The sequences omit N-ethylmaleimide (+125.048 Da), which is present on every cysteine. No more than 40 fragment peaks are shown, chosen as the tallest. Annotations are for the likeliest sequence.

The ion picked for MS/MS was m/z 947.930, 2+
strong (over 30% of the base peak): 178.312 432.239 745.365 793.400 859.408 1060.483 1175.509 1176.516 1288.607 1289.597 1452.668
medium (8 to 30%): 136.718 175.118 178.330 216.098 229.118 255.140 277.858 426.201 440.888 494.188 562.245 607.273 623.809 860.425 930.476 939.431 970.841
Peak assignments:
175.12: y1 +R
432.24: y3 +AW
745.37: y6 +PTD
859.41: y7 +N
1060.48: y9 +NS
1175.51: y10 +D
1288.61: y11 +L
229.12: b2 +ID
607.27: b5 +SQY
426.20: b4-H2O
939.43: parent-NH3 2+
216.10: SQ internal
494.19: DSQY internal
Sequence: IDSQYLDNSNPTDAWR
Posterior probability: 0.99
Calculated mass: 1893.8493 Da
Intensity explained: 48%
Backbone bonds with an ion: 8 of 15
Order taken from the database: I1-D2, S3-Y5, N8-S9, P11-D13, A14-W15

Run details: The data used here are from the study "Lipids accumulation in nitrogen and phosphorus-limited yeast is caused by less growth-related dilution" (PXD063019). The study's record names Yarrowia lipolytica and Rhodotorula toruloides. Sample details: strain: IFO0880; material: cells; method: label-free data-dependent acquisition, Orbitrap Fusion Lumos. Proteins were proteolysed with trypsin. The peptide ions were fragmented by HCD.